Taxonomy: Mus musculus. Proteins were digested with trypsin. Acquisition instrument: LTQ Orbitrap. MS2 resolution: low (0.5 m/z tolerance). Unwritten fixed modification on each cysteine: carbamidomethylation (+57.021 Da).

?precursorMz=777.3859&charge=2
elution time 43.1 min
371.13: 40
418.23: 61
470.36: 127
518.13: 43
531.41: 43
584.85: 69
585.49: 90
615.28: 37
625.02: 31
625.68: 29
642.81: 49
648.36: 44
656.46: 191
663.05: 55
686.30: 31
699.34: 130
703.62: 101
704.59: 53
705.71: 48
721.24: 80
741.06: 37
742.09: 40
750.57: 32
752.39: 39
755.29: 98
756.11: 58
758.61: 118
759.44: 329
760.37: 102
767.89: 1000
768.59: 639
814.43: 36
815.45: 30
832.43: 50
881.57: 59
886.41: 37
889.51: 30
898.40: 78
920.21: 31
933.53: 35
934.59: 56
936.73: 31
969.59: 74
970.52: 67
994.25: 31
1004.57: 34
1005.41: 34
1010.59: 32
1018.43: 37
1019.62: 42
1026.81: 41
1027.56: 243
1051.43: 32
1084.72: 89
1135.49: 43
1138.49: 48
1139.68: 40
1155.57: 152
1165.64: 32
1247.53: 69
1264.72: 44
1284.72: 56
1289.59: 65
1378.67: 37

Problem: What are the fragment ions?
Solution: y4 = 470.36; y5 = 585.49; y6 = 656.46; y12 2+ = 699.34; b7-H2O = 752.39; p-H2O 2+ = 767.89; b8-NH3 = 881.57; b8 = 898.40; b9 = 969.59; y9-NH3 = 1010.59; y9 = 1027.56; b10 = 1084.72; y10 = 1155.57; y11 = 1284.72

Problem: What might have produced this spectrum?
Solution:
1) GVLEQGWQADSTTR[+6.0201] | 99%

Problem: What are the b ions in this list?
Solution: b8, b9 and b10.

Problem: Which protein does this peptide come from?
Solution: COP9 signalosome complex subunit 8 (Cops8, Q8VBV7), residues 147 to 160.